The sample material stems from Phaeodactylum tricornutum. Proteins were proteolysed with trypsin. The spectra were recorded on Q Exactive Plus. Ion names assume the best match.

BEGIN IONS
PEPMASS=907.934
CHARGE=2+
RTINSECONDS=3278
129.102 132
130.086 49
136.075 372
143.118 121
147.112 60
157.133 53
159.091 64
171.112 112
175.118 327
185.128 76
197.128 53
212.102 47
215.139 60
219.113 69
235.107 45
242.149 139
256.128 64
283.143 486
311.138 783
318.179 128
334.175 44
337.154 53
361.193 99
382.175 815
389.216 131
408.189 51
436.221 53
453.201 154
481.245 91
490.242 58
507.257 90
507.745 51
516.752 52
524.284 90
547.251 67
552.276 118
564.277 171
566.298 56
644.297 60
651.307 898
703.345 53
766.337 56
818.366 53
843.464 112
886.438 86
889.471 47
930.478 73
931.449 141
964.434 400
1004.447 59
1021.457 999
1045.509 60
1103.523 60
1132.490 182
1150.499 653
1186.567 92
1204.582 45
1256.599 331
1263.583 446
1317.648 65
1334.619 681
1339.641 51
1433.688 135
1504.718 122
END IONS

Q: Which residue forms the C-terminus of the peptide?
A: Arginine [R].

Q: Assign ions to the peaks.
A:
175.12 y1
564.28 y4
651.31 y5
766.34 y6
964.43 y8
1021.46 y9
1150.50 y10
1263.58 y11
1334.62 y12
1433.69 y13
1504.72 y14
311.14 b2
382.18 b3
481.25 b4
552.28 b5
547.25 y4-NH3
1132.49 y10-H2O
930.48 b9-H2O
283.14 a2
524.28 a5
143.12 AV-CO internal
157.13 AI-CO internal
171.11 AV internal
185.13 AI internal
219.11 FA internal
242.15 AVA internal
256.13 GPT internal
318.18 FAV internal
389.22 FAVA internal
136.08 Imm-Y

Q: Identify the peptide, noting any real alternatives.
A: {"YFAVAIEGPTDSPYER": "firm, 99%"}

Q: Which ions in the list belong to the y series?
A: y1, y4, y5, y6, y8, y9, y10, y11, y12, y13 and y14.

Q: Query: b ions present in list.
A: b2, b3, b4 and b5.

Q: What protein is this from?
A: UBC core domain-containing protein (PTTT1_LOCUS13986, A0A8J9X513), residues 24 to 39.